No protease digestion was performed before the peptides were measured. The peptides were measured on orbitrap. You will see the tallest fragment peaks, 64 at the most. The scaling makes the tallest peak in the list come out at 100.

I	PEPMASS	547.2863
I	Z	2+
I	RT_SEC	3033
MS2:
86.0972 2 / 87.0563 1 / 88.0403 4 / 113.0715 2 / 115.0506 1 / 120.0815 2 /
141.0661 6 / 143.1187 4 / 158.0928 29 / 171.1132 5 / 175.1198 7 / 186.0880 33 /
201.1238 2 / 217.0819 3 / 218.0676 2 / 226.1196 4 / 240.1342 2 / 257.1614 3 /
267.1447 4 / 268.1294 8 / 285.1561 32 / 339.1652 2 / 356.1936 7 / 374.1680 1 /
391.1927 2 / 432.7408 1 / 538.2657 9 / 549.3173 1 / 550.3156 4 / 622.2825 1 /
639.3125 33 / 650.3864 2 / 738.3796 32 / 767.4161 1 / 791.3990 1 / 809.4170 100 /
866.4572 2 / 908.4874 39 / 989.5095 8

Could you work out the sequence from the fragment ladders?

Precursor m/z 547.2863 at 2+ works out to 1092.558 Da neutral mass.

The y-ion series, read from the C-terminus, with a start of 19.018 (water plus a proton):
y1 175.1198: +156.1020 = R
y3 391.1927: +216.0729 = a gap (could be D + T, or E + S, in either order)
y4 538.2657: +147.0730 = F
y5 639.3125: +101.0468 = T
y6 738.3796: +99.0671 = V
y7 809.4170: +71.0374 = A
y8 908.4874: +99.0704 = V
From the final y ion to the whole peptide (MH+): 185.08 = a gap (could be A + N, or G + Q, in either order)

b series | from N-terminus | start H+ (1.007):
b2 186.0880: +185.0807 = a gap (could be A + N, or G + Q, in either order)
b3 285.1561: +99.0681 = V
b4 356.1936: +71.0375 = A

That gives <gap 185.0807>VAVTF<gap 216.0729>R; these steps do not settle the rest.

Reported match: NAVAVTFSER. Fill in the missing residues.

185.0807: NA, 185.080 by calculation
216.0729: SE, 216.075 by calculation
Peptide mass: 1092.556 Da (calculated).

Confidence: 99%
Interpreted peaks:
175.12	y1
391.19	y3
538.27	y4
639.31	y5
738.38	y6
809.42	y7
908.49	y8
186.09	b2
285.16	b3
356.19	b4
374.17	y3-NH3
622.28	y5-NH3
791.40	y7-H2O
267.14	b3-H2O
268.13	b3-NH3
339.17	b4-NH3
87.06	a1
158.09	a2
257.16	a3
143.12	int AV-CO
171.11	int AV
201.12	int VT
217.08	int SE
120.08	imm(F)